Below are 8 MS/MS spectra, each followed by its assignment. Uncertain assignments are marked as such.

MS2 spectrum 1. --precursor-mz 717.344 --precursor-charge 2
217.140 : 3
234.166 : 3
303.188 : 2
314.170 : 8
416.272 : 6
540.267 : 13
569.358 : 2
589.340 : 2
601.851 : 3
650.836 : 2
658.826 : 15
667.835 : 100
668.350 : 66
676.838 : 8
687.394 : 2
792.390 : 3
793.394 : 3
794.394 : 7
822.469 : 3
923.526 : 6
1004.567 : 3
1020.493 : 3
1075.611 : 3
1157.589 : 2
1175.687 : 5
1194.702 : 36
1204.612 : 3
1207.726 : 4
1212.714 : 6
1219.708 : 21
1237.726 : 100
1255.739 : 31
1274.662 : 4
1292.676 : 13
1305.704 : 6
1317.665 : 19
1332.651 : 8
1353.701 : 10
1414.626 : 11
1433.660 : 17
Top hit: AR[Label:13C(6)]S[Phospho]LPSS[Phospho]PER[Label:13C(6)]R[Label:13C(6)] (confidence 60%); or AR[Label:13C(6)]S[Phospho]LPS[Phospho]SPER[Label:13C(6)]R[Label:13C(6)] (confidence 25%); or none of these (confidence 15%)
Too few site-determining ions to place the modification firmly.
Protein: Protein phosphatase 1 regulatory subunit 3D (PPP1R3D, O95685)
Identified fragments for the first candidate:
217.140 : 3 b2-NH3
234.166 : 3 b2
303.188 : 2 b3-H3PO4
314.170 : 8 ?
416.272 : 6 b4-H3PO4
540.267 : 13 ?
569.358 : 2 y4
589.340 : 2 ?
601.851 : 3 ?
650.836 : 2 ?
658.826 : 15 ?
667.835 : 100 ?
668.350 : 66 parent-H3PO4++
676.838 : 8 ?
687.394 : 2 ?
792.390 : 3 ?
793.394 : 3 ?
794.394 : 7 ?
822.469 : 3 y7-H3PO4
923.526 : 6 ?
1004.567 : 3 ?
1020.493 : 3 ?
1075.611 : 3 ?
1157.589 : 2 ?
1175.687 : 5 ?
1194.702 : 36 ?
1204.612 : 3 ?
1207.726 : 4 ?
1212.714 : 6 ?
1219.708 : 21 ?
1237.726 : 100 ?
1255.739 : 31 ?
1274.662 : 4 ?
1292.676 : 13 ?
1305.704 : 6 ?
1317.665 : 19 ?
1332.651 : 8 ?
1353.701 : 10 ?
1414.626 : 11 ?
1433.660 : 17 ?

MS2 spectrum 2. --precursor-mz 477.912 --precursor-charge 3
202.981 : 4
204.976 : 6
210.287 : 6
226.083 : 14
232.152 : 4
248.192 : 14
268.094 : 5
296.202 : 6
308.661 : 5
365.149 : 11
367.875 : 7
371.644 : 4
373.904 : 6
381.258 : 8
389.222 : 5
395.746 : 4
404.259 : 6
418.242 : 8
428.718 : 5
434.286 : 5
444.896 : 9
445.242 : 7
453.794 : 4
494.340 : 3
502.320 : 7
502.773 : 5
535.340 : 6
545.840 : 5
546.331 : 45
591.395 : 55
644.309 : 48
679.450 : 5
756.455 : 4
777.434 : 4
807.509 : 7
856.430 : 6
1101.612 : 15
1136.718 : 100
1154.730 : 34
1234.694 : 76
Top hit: ENSPVQSIR[Label:13C(6)]S[Phospho]PK[Label:2H(4)] (confidence 80%); or ENSPVQS[Phospho]IR[Label:13C(6)]SPK[Label:2H(4)] (confidence 15%)
Too few site-determining ions to place the modification firmly.
Protein: Treslin (TICRR, Q7Z2Z1)
Identified fragments for the first candidate:
202.981 : 4 ?
204.976 : 6 ?
210.287 : 6 ?
226.083 : 14 b2-H2O
232.152 : 4 ?
248.192 : 14 y2
268.094 : 5 ?
296.202 : 6 ?
308.661 : 5 ?
365.149 : 11 ?
367.875 : 7 y9+++
371.644 : 4 ?
373.904 : 6 ?
381.258 : 8 ?
389.222 : 5 y6++
395.746 : 4 ?
404.259 : 6 y7-H3PO4++
418.242 : 8 ?
428.718 : 5 ?
434.286 : 5 ?
444.896 : 9 ?
445.242 : 7 ?
453.794 : 4 y8-H3PO4++
494.340 : 3 ?
502.320 : 7 y9-H3PO4++
502.773 : 5 y8++
535.340 : 6 ?
545.840 : 5 y10-H3PO4++
546.331 : 45 ?
591.395 : 55 ?
644.309 : 48 ?
679.450 : 5 y6-H3PO4
756.455 : 4 ?
777.434 : 4 y6
807.509 : 7 y7-H3PO4
856.430 : 6 ?
1101.612 : 15 y9
1136.718 : 100 ?
1154.730 : 34 ?
1234.694 : 76 ?

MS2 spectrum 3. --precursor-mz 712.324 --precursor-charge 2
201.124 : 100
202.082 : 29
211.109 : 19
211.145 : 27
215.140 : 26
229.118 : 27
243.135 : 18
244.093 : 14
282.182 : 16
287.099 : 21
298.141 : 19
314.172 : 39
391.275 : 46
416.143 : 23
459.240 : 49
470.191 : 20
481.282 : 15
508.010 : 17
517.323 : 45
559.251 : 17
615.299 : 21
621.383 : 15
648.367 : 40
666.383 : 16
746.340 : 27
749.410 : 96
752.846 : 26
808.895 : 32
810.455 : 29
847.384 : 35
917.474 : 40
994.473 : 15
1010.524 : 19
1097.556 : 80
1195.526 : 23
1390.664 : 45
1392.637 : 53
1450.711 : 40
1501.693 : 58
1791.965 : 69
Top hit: EVSNFTMGS[Phospho]PLR[Label:13C(6)] (confidence 99%)
Modified residues: phosphorylation on S9 and a heavy SILAC label on R12
Monoisotopic mass: 1422.6310 Da
Matched intensity: 49%
Protein: Transcription regulator protein BACH2 (BACH2, Q9BYV9)
Identified fragments:
201.124 : 100 a2
202.082 : 29 int SN
211.109 : 19 b2-H2O
211.145 : 27 int PL
215.140 : 26 ?
229.118 : 27 b2
243.135 : 18 ?
244.093 : 14 ?
282.182 : 16 ?
287.099 : 21 ?
298.141 : 19 b3-H2O
314.172 : 39 ?
391.275 : 46 y3
416.143 : 23 ?
459.240 : 49 ?
470.191 : 20 ?
481.282 : 15 ?
508.010 : 17 ?
517.323 : 45 y5-H3PO4
559.251 : 17 b5-H2O
615.299 : 21 y5
621.383 : 15 ?
648.367 : 40 y6-H3PO4
666.383 : 16 ?
746.340 : 27 y6
749.410 : 96 y7-H3PO4
752.846 : 26 ?
808.895 : 32 ?
810.455 : 29 ?
847.384 : 35 y7
917.474 : 40 ?
994.473 : 15 ?
1010.524 : 19 y9-H3PO4
1097.556 : 80 y10-H3PO4
1195.526 : 23 y10
1390.664 : 45 ?
1392.637 : 53 ?
1450.711 : 40 ?
1501.693 : 58 ?
1791.965 : 69 ?

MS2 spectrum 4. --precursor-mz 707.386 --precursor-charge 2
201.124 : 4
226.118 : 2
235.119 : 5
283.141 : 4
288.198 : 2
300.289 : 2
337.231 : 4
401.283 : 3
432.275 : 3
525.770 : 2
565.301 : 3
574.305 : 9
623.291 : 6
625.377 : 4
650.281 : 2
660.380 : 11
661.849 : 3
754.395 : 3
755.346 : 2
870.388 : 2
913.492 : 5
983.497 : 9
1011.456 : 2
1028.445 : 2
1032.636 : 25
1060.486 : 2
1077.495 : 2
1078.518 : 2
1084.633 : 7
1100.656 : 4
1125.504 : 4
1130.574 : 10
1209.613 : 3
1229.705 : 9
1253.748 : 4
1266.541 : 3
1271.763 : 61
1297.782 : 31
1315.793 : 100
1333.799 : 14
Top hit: LTS[Phospho]PLR[Label:13C(6)]PPEGVR[Label:13C(6)] (confidence 50%); or LT[Phospho]SPLR[Label:13C(6)]PPEGVR[Label:13C(6)] (confidence 20%); or none of these (confidence 30%)
Too few site-determining ions to place the modification firmly.
Identified fragments for the first candidate:
201.124 : 4 ?
226.118 : 2 ?
235.119 : 5 ?
283.141 : 4 ?
288.198 : 2 ?
300.289 : 2 ?
337.231 : 4 y3
401.283 : 3 ?
432.275 : 3 ?
525.770 : 2 ?
565.301 : 3 ?
574.305 : 9 ?
623.291 : 6 ?
625.377 : 4 ?
650.281 : 2 ?
660.380 : 11 y6
661.849 : 3 ?
754.395 : 3 b6
755.346 : 2 ?
870.388 : 2 ?
913.492 : 5 ?
983.497 : 9 ?
1011.456 : 2 ?
1028.445 : 2 ?
1032.636 : 25 y9
1060.486 : 2 b9-NH3
1077.495 : 2 ?
1078.518 : 2 ?
1084.633 : 7 ?
1100.656 : 4 ?
1125.504 : 4 ?
1130.574 : 10 ?
1209.613 : 3 ?
1229.705 : 9 ?
1253.748 : 4 ?
1266.541 : 3 ?
1271.763 : 61 ?
1297.782 : 31 ?
1315.793 : 100 ?
1333.799 : 14 ?

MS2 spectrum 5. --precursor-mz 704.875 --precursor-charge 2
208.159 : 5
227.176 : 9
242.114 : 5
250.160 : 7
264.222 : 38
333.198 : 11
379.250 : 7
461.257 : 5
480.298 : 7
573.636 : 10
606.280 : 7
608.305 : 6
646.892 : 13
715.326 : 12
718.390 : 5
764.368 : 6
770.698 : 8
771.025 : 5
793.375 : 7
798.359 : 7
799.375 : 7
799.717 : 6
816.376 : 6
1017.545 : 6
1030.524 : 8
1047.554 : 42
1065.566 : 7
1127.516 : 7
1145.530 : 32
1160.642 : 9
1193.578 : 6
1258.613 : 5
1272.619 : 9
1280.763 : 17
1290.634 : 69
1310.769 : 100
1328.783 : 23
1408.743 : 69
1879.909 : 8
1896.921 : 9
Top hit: R[Label:13C(6)]ST[Phospho]QGVTLTDLK[Label:2H(4)] (confidence 80%); or R[Label:13C(6)]S[Phospho]TQGVTLTDLK[Label:2H(4)] (confidence 20%)
Too few site-determining ions to place the modification firmly.
Protein: Protein phosphatase 1 regulatory subunit 12C (PPP1R12C, Q9BZL4)
Identified fragments for the first candidate:
208.159 : 5 ?
227.176 : 9 ?
242.114 : 5 ?
250.160 : 7 b2
264.222 : 38 y2
333.198 : 11 b3-H3PO4
379.250 : 7 y3
461.257 : 5 b4-H3PO4
480.298 : 7 y4
573.636 : 10 ?
606.280 : 7 ?
608.305 : 6 ?
646.892 : 13 ?
715.326 : 12 b6
718.390 : 5 b7-H3PO4
764.368 : 6 ?
770.698 : 8 ?
771.025 : 5 ?
793.375 : 7 ?
798.359 : 7 b7-H2O
799.375 : 7 b7-H2O M+1
799.717 : 6 ?
816.376 : 6 b7
1017.545 : 6 ?
1030.524 : 8 ?
1047.554 : 42 b10-H3PO4
1065.566 : 7 ?
1127.516 : 7 b10-H2O
1145.530 : 32 b10
1160.642 : 9 b11-H3PO4
1193.578 : 6 ?
1258.613 : 5 b11
1272.619 : 9 ?
1280.763 : 17 ?
1290.634 : 69 ?
1310.769 : 100 ?
1328.783 : 23 ?
1408.743 : 69 parent
1879.909 : 8 ?
1896.921 : 9 ?

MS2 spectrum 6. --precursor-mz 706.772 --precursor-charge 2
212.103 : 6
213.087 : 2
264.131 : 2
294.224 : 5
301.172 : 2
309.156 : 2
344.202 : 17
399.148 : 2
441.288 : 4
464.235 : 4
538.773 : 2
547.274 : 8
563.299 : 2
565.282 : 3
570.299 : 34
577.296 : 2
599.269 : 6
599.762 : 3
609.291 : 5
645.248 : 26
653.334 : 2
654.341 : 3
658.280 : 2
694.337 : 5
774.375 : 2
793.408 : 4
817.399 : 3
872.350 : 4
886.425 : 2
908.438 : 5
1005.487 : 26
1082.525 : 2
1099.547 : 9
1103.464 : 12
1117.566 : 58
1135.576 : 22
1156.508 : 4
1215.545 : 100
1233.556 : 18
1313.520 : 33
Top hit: T[Phospho]QPDVMS[Phospho]QNAR[Label:13C(6)] (confidence 90%)
Modified residues: phosphorylation on T1, phosphorylation on S7 and a heavy SILAC label on R11
Monoisotopic mass: 1411.5300 Da
Matched intensity: 14%
Protein: Serine/threonine-protein kinase SMG1 (SMG1, Q96Q15)
Identified fragments:
212.103 : 6 b2-H3PO4
213.087 : 2 ?
264.131 : 2 ?
294.224 : 5 ?
301.172 : 2 ?
309.156 : 2 b3-H3PO4
344.202 : 17 ?
399.148 : 2 ?
441.288 : 4 ?
464.235 : 4 ?
538.773 : 2 ?
547.274 : 8 ?
563.299 : 2 y5-H3PO4
565.282 : 3 ?
570.299 : 34 ?
577.296 : 2 ?
599.269 : 6 ?
599.762 : 3 ?
609.291 : 5 ?
645.248 : 26 ?
653.334 : 2 ?
654.341 : 3 ?
658.280 : 2 ?
694.337 : 5 y6-H3PO4
774.375 : 2 ?
793.408 : 4 y7-H3PO4
817.399 : 3 ?
872.350 : 4 ?
886.425 : 2 ?
908.438 : 5 y8-H3PO4
1005.487 : 26 y9-H3PO4
1082.525 : 2 ?
1099.547 : 9 ?
1103.464 : 12 y9
1117.566 : 58 ?
1135.576 : 22 ?
1156.508 : 4 ?
1215.545 : 100 ?
1233.556 : 18 ?
1313.520 : 33 ?

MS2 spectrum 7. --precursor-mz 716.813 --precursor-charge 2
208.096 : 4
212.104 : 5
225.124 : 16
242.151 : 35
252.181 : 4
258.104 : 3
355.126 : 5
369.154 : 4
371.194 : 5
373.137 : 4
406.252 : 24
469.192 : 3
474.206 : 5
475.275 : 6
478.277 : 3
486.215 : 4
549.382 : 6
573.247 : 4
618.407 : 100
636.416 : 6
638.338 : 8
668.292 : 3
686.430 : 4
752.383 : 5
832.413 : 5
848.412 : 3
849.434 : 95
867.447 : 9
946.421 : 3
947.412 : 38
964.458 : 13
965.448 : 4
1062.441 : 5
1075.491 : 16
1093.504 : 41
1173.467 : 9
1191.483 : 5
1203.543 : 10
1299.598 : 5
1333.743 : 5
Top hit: LQEDPNYS[Phospho]PQR[Label:13C(6)] (confidence 99%)
Modified residues: phosphorylation on S8 and a heavy SILAC label on R11
Monoisotopic mass: 1431.6127 Da
Matched intensity: 64%
Protein: Large proline-rich protein BAG6 (BAG6, P46379)
Identified fragments:
208.096 : 4 ?
212.104 : 5 int PN
225.124 : 16 b2-NH3
242.151 : 35 b2
252.181 : 4 ?
258.104 : 3 int QE
355.126 : 5 int QED-H2O
369.154 : 4 ?
371.194 : 5 b3
373.137 : 4 int QED
406.252 : 24 y3
469.192 : 3 b4-NH3
474.206 : 5 y7++
475.275 : 6 y4-H3PO4
478.277 : 3 ?
486.215 : 4 b4
549.382 : 6 ?
573.247 : 4 y4
618.407 : 100 ?
636.416 : 6 ?
638.338 : 8 y5-H3PO4
668.292 : 3 ?
686.430 : 4 ?
752.383 : 5 y6-H3PO4
832.413 : 5 ?
848.412 : 3 ?
849.434 : 95 y7-H3PO4
867.447 : 9 ?
946.421 : 3 ?
947.412 : 38 y7
964.458 : 13 y8-H3PO4
965.448 : 4 y8-H3PO4 M+1
1062.441 : 5 y8
1075.491 : 16 ?
1093.504 : 41 y9-H3PO4
1173.467 : 9 y9-H2O
1191.483 : 5 y9
1203.543 : 10 ?
1299.598 : 5 ?
1333.743 : 5 ?

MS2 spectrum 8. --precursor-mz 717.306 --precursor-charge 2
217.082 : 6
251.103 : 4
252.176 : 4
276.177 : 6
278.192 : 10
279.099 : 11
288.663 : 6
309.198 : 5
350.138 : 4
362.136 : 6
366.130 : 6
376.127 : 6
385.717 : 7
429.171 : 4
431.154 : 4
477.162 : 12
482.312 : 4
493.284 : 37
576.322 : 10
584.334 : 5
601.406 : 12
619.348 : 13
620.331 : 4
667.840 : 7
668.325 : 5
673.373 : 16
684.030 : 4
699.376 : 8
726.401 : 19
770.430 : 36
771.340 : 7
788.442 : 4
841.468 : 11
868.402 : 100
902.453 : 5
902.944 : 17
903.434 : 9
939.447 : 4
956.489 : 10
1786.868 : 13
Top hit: ESYDAPPT[Phospho]PSGAR[Label:13C(6)] (confidence 99%)
Modified residues: phosphorylation on T8 and a heavy SILAC label on R13
Monoisotopic mass: 1432.5967 Da
Matched intensity: 65%
Protein: ATPase WRNIP1 (WRNIP1, Q96S55)
Identified fragments:
217.082 : 6 b2
251.103 : 4 int SY
252.176 : 4 y2
276.177 : 6 ?
278.192 : 10 ?
279.099 : 11 int YD
288.663 : 6 y6-H3PO4++
309.198 : 5 y3
350.138 : 4 int YDA
362.136 : 6 b3-H2O
366.130 : 6 int SYD
376.127 : 6 int PPT[Phospho]
385.717 : 7 y8-H3PO4++
429.171 : 4 ?
431.154 : 4 ?
477.162 : 12 b4-H2O
482.312 : 4 ?
493.284 : 37 y5
576.322 : 10 y6-H3PO4
584.334 : 5 ?
601.406 : 12 ?
619.348 : 13 ?
620.331 : 4 ?
667.840 : 7 ?
668.325 : 5 ?
673.373 : 16 y7-H3PO4
684.030 : 4 ?
699.376 : 8 ?
726.401 : 19 ?
770.430 : 36 y8-H3PO4
771.340 : 7 ?
788.442 : 4 ?
841.468 : 11 y9-H3PO4
868.402 : 100 y8
902.453 : 5 ?
902.944 : 17 ?
903.434 : 9 ?
939.447 : 4 y9
956.489 : 10 y10-H3PO4
1786.868 : 13 ?

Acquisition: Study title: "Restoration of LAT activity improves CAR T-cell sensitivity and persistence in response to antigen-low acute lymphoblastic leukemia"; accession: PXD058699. The sample was sourced from Homo sapiens. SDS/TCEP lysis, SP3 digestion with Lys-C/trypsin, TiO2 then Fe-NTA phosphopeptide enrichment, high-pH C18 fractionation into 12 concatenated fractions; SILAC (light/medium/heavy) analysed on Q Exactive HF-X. Digestion enzyme: trypsin. Source instrument: Q Exactive HF-X. Multiply charged fragments may be listed at their singly charged m/z, since the data were charge-deconvoluted.